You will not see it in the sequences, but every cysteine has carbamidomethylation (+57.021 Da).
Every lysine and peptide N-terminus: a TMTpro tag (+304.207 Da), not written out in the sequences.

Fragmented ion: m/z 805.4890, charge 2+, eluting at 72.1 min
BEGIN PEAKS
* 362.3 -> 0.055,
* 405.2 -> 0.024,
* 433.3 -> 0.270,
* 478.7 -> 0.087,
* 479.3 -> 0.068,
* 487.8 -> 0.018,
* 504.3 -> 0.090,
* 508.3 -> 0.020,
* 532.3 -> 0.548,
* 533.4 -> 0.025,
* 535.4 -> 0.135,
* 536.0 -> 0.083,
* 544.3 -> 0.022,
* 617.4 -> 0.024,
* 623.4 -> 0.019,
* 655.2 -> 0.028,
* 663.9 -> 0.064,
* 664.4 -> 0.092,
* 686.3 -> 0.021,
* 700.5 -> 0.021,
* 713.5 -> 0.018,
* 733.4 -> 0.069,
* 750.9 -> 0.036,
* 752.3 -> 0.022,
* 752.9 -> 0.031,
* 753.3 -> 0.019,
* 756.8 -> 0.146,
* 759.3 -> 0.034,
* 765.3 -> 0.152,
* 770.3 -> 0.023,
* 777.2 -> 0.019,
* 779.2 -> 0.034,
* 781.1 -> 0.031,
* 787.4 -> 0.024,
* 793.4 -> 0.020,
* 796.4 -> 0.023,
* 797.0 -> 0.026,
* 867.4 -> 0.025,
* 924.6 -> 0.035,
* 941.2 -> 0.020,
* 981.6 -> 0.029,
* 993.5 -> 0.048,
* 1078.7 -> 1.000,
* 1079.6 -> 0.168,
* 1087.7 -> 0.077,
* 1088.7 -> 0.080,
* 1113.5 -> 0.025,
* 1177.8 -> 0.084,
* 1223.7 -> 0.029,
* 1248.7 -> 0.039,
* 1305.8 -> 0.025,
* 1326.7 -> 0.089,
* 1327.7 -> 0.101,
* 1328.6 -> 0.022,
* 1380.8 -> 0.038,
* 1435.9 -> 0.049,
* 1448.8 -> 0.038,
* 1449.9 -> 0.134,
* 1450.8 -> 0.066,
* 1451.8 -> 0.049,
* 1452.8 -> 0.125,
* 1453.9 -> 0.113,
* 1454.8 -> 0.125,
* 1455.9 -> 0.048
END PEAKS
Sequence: GAVPGPNGGLVLVR (prob. 0.99)
Explained intensity: 51%
Backbone bonds with an ion: 8 of 13
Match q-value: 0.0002
Taxon: Streptomyces formicae
Precursor neutral mass: 1608.963 Da
Peak annotations: b1 (362.3); a2 (405.2); b2 (433.3); a3 (504.3); b3 (532.3); b3+i (533.4); y7 (713.5); b6-H2O (765.3); y9 (924.6); y10 (981.6); y11 (1078.7); y11+i (1079.6); y12 (1177.8); b11 (1223.7); y13 (1248.7); b13 (1435.9)

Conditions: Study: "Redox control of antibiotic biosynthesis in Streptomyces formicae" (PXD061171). Sample organism: Streptomyces formicae. Experimental condition: material: whole-cell biomass; medium: SFM agar; time: 5 days growth. The peptides come from proteins digested with trypsin. The fragmentation method was CID, and the measurements were made on Orbitrap Eclipse. The fragment scans are low resolution (about ±0.5 m/z).